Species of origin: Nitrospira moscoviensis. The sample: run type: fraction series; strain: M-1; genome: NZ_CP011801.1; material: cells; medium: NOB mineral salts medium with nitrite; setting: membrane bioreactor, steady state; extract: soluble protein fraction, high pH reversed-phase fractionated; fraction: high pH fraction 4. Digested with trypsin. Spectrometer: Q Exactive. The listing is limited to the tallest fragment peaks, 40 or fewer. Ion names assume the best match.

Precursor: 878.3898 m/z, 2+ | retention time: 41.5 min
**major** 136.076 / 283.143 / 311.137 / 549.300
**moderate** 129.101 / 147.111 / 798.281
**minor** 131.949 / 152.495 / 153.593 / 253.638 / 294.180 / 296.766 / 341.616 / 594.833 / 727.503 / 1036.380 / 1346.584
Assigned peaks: 283.143 -> a2+, 549.300 -> y5+, 311.137 -> b2+, 136.076 -> imm Y, 129.101 -> y1-H2O+, 147.111 -> y1+, 1346.584 -> y12+, 294.180 -> y2+
Best hit: YFVC(cam)NAGEHEPGTFK
Confidence: 0.90
PTMs: carbamidomethylation on C4
Elemental formula: C79H110N20O24S
Precursor mass error: -4.1 ppm
Intensity explained: 76%
Protein match: NADH-quinone oxidoreductase, subunit F (nuoF, A0A0K2GHL7)
Organism: Nitrospira moscoviensis
Residues whose order the peaks leave open: Y1-F2, C4-E10, P11-T13